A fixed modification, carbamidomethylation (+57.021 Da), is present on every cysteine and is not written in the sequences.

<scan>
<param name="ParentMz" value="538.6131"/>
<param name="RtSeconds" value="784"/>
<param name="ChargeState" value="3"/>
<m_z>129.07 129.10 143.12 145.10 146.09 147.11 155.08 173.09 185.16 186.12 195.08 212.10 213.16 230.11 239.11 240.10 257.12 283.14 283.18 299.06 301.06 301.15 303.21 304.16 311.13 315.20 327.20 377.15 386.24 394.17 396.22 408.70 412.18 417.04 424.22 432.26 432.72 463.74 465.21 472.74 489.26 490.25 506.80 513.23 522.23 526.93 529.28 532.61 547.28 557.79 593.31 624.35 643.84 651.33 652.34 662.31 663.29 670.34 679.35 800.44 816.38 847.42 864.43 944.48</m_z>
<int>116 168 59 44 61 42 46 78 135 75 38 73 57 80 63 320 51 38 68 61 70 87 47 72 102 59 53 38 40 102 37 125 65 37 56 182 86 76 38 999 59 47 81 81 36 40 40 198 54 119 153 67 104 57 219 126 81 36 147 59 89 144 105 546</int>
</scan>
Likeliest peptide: QQATAGIPGKDDERK
Estimated probability: 99%
Runners-up: none found
PTMs: none
Chemical formula: C66H112N22O25
Mass error: +0.4 ppm
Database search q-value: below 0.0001
From protein: RRM domain-containing protein (100119193, A0A7M7H8J1)
Residues: 142-156
Precursor neutral mass: 1612.817 Da
Order not shown by the fragments: G9-K10
Explained peaks: 147.11 -> y1, 303.21 -> y2, 432.26 -> y3, 547.28 -> y4, 662.31 -> y5, 847.42 -> y7, 424.22 -> y7 2+, 944.48 -> y8, 472.74 -> y8 2+, 529.28 -> y9 2+, 557.79 -> y10 2+, 593.31 -> y11 2+, 643.84 -> y12 2+, 679.35 -> y13 2+, 257.12 -> b2, 129.10 -> y1-H2O, 463.74 -> y8-H2O 2+, 239.11 -> b2-H2O, 240.10 -> b2-NH3, 311.13 -> b3-NH3, 412.18 -> b4-NH3, 652.34 -> b7-H2O, 532.61 -> prec-H2O 3+, 129.07 -> int AG, 145.10 -> int AT-CO, 155.08 -> int PG, 173.09 -> int AT, 186.12 -> int GK, 212.10 -> int TAG-H2O, 230.11 -> int TAG, 283.14 -> int QAT-H2O, 283.18 -> int PGK, 301.15 -> int QAT, 513.23 -> int PGKDD

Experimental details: Species: Nasonia vitripennis. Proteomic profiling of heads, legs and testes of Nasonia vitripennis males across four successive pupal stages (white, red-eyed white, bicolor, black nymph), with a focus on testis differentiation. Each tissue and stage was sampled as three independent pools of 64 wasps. The peptides result from digestion with trypsin. Measured on Q Exactive HF.